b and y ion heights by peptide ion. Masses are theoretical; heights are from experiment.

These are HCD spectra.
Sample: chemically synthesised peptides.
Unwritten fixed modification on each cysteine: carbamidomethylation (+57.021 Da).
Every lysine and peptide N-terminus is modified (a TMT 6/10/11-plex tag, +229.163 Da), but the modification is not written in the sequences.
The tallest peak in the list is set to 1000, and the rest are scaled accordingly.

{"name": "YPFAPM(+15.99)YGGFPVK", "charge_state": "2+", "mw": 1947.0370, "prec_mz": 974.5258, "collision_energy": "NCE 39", "mz": [376.276,393.234,475.344,490.286,572.397,620.833,637.355,708.392,719.465,776.487,833.508,996.572,1240.660], "intensity": [520,1000,40,80,850,30,240,280,80,70,120,70,20], "assignment": ["y1","b1","y2","b2","y3","y9²⁺","b3","b4","y4","y5","y6","y7","y9"]}

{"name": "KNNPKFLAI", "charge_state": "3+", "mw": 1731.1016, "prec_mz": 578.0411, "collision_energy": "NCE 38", "mz": [132.102,203.139,294.218,351.239,408.261,456.787,459.305,587.428,635.416,701.471,708.950,765.492,801.011,815.514,820.549,917.602,1031.645,1145.688], "intensity": [94,125,187,281,1000,94,31,94,250,94,250,156,62,187,62,312,31,62], "assignment": ["y1","y2","b1²⁺","b2²⁺","b3²⁺","b4²⁺","y6²⁺","b1","b5²⁺","b2","b6²⁺","b7²⁺","b8²⁺","b3","y5","y6","y7","y8"]}

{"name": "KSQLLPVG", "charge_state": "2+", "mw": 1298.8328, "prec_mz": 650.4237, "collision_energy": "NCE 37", "mz": [175.108,272.160,385.245,458.305,514.847,563.373,587.428,612.908,674.460,802.519,915.603,1028.687], "intensity": [30,260,20,1000,820,70,60,50,30,210,260,180], "assignment": ["y2","y3","y4","b4²⁺","b5²⁺","b6²⁺","b1","b7²⁺","b2","b3","b4","b5"]}

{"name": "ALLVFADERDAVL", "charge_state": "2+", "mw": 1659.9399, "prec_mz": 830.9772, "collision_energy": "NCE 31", "mz": [231.170,301.207,302.207,414.291,527.375,573.336,622.864,626.444,680.377,680.877,702.378,715.896,765.430,773.512,817.405,844.549,888.442,959.576,1035.510,1088.619,1134.579,1247.663,1360.747], "intensity": [30,260,20,330,370,120,80,380,260,110,1000,140,380,130,50,100,70,610,180,50,160,130,100], "assignment": ["y2","b1","y3","b2","b3","y5","b9²⁺","b4","b10²⁺","y12²⁺","y6","b11²⁺","b12²⁺","b5","y7","b6","y8","b7","y9","b8","y10","y11","y12"]}

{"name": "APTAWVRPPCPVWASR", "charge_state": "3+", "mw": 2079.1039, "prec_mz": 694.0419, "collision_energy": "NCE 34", "mz": [175.119,262.151,301.207,333.188,486.740,506.301,519.267,535.266,570.345,613.317,662.851,683.369,715.389,755.890,756.424,781.429,791.409,841.933,855.493,874.469,890.459,909.987,953.503,972.472,1069.525], "intensity": [280,20,570,20,30,720,30,270,220,40,30,160,110,50,250,290,60,50,80,120,1000,130,220,70,610], "assignment": ["y1","y2","b1","y3","y8²⁺","b7²⁺","y4","y9²⁺","b4","y10²⁺","y11²⁺","b10²⁺","y6","y12²⁺","b5","b12²⁺","y13²⁺","y14²⁺","b6","b13²⁺","y15²⁺","b14²⁺","b15²⁺","y8","y9"]}

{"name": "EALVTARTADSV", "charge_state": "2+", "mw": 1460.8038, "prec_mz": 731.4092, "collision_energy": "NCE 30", "mz": [205.118,359.213,430.250,485.798,536.322,543.334,571.840,629.354,642.402,672.870,719.368,743.450,814.487,820.416,919.484,1032.568,1103.605], "intensity": [20,120,70,60,20,70,30,1000,80,70,20,30,20,40,40,30,50], "assignment": ["y2","b1","b2","b7²⁺","b8²⁺","b3","b9²⁺","b10²⁺","b4","b11²⁺","y7","b5","b6","y8","y9","y10","y11"]}

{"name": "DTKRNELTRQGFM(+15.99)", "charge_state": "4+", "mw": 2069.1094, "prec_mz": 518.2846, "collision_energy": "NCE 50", "mz": [166.053,320.539,345.197,358.554,401.568,402.255,439.263,446.245,472.945,480.306,524.979,537.327,601.848,658.390,708.914], "intensity": [350,130,1000,120,350,540,170,140,150,60,200,40,130,90,100], "assignment": ["y1","b4³⁺","b1","b5³⁺","b6³⁺","b3²⁺","b7³⁺","b2","b8³⁺","b4²⁺","b9³⁺","b5²⁺","b6²⁺","b7²⁺","b8²⁺"]}

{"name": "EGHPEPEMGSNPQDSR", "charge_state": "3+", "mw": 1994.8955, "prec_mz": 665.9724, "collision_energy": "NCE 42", "mz": [175.119,262.151,277.150,301.648,325.677,359.213,377.178,390.198,416.234,438.724,503.246,505.237,553.293,602.289,609.264,650.346,716.332,779.389,803.364,860.386,991.426,1120.469,1217.521], "intensity": [80,560,160,20,30,160,30,140,400,20,30,20,1000,220,10,30,50,130,50,180,180,70,180], "assignment": ["y1","y2","b3²⁺","y5²⁺","b4²⁺","b1","y3","b5²⁺","b2","b6²⁺","b7²⁺","y4","b3","y5","y11²⁺","b4","y6","b5","y7","y8","y9","y10","y11"]}

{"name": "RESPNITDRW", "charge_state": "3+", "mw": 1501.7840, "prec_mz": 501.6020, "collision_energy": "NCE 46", "mz": [193.639,205.097,258.161,301.677,350.203,361.198,386.271,407.224,463.766,476.225,515.314,559.267,571.804,577.273,602.346,690.357,699.399,804.400,813.442,901.453,988.485,1117.527,1142.600], "intensity": [420,130,230,230,90,800,130,1000,50,230,40,60,290,720,100,190,60,220,580,150,90,50,50], "assignment": ["b1²⁺","y1","b2²⁺","b3²⁺","b4²⁺","y2","b1","b5²⁺","b6²⁺","y3","b2","y9²⁺","b8²⁺","y4","b3","y5","b4","y6","b5","y7","y8","y9","b8"]}

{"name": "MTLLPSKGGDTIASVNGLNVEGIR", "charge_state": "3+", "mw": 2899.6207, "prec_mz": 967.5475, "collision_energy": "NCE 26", "mz": [175.119,345.224,361.211,462.258,474.267,573.336,575.342,615.388,643.899,672.410,687.378,688.427,729.923,780.447,800.462,836.989,857.484,872.511,916.024,965.558,971.527,1015.066,1022.579,1051.090,1058.582,1070.595,1107.108,1157.627,1163.650,1214.188,1220.192,1228.664,1270.716,1278.709,1307.220,1341.749,1363.762,1442.796,1614.845,1671.866], "intensity": [120,190,140,70,30,20,160,110,40,20,50,370,1000,150,20,340,60,260,130,140,130,40,100,50,20,60,630,110,150,50,80,130,170,150,20,40,90,290,20,30], "assignment": ["y1","y3","b1","b2","y4","y5","b3","b7²⁺","b8²⁺","b9²⁺","y6","b4","b10²⁺","b11²⁺","y7","b12²⁺","y8","b6","b14²⁺","b15²⁺","y9","y18²⁺","b16²⁺","b17²⁺","y19²⁺","y10","y20²⁺","y11","y21²⁺","b20²⁺","y22²⁺","y12","y23²⁺","b21²⁺","b22²⁺","y13","b23²⁺","y14","y16","y17"]}

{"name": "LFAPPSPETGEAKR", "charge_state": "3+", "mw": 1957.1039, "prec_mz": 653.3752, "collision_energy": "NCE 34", "mz": [175.119,302.211,343.254,395.243,445.766,490.323,558.814,561.360,602.330,603.414,650.857,658.413,699.383,734.901,789.478,808.436,842.497,890.526,892.503,1068.593,1116.621,1203.653,1300.706,1397.759], "intensity": [90,120,300,20,310,270,200,600,40,20,200,30,1000,160,20,140,90,40,40,20,50,20,30,20], "assignment": ["y1","y3²⁺","b1","y5²⁺","y6²⁺","b2","y8²⁺","b3","y9²⁺","y3","y10²⁺","b4","y11²⁺","y12²⁺","y5","y13²⁺","b6","y6","b13²⁺","b8","y8","y9","y10","y11"]}

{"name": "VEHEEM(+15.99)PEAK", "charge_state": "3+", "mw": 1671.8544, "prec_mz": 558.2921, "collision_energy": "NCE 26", "mz": [298.174,337.208,362.695,376.276,410.725,427.216,447.313,458.281,475.247,500.734,549.260,576.355,595.340,613.782,649.300,673.408,724.383,820.444,853.425,1000.461], "intensity": [40,410,70,80,130,330,150,10,30,1000,60,60,80,110,30,700,70,40,100,150], "assignment": ["b3²⁺","y4²⁺","b4²⁺","y1","y5²⁺","b5²⁺","y2","b2","y6²⁺","b6²⁺","b7²⁺","y3","b3","b8²⁺","b9²⁺","y4","b4","y5","b5","b6"]}

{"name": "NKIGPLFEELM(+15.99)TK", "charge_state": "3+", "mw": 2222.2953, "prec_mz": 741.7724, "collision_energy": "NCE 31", "mz": [351.239,376.276,407.781,436.292,477.323,541.360,614.895,624.359,679.416,737.443,743.937,800.479,814.555,866.485,871.577,873.997,995.528,1142.596], "intensity": [125,312,250,250,438,562,500,312,625,250,1000,688,62,188,62,188,188,125], "assignment": ["b2²⁺","y1","b3²⁺","b4²⁺","y2","b6²⁺","b7²⁺","y3","b8²⁺","y4","b9²⁺","b10²⁺","b3","y5","b4","b11²⁺","y6","y7"]}